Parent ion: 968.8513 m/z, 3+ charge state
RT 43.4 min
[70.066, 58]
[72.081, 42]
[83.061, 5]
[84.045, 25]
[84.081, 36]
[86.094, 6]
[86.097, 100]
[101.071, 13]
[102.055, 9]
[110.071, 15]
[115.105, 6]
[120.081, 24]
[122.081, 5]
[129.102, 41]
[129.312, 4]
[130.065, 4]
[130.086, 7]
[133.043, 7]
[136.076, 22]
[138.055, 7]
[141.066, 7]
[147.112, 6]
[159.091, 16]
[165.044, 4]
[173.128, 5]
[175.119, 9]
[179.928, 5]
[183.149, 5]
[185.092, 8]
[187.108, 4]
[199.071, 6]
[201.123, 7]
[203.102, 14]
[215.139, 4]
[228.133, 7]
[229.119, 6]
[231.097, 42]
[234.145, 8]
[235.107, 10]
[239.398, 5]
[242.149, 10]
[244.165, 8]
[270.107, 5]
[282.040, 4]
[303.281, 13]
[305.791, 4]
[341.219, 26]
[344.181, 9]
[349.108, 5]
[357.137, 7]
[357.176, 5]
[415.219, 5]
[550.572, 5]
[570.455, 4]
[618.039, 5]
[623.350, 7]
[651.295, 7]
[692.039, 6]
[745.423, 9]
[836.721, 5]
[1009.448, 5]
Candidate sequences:
- TELADKVTKLQVELDSVTGLLSQSDSK [toss-up, 60%]
Precursor neutral mass: 2903.532 Da
Fragment annotation:
immonium V	72.081
immonium E-H2O	84.045
immonium K-NH3	84.081
immonium L/I	86.097
immonium Q	101.071
immonium E	102.055
y1-H2O	129.102
y1-NH3	130.086
y1	147.112
a2	203.102
b2	231.097
y2	234.145
LQV internal	341.219
b3	344.181
QVE internal	357.176
b4	415.219
y6	651.295

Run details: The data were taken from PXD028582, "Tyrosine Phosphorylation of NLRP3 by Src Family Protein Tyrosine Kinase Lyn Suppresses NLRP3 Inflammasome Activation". Source organism: Mus musculus. Peptides were generated by digestion with trypsin. Measurements were performed with Q Exactive HF as the instrument.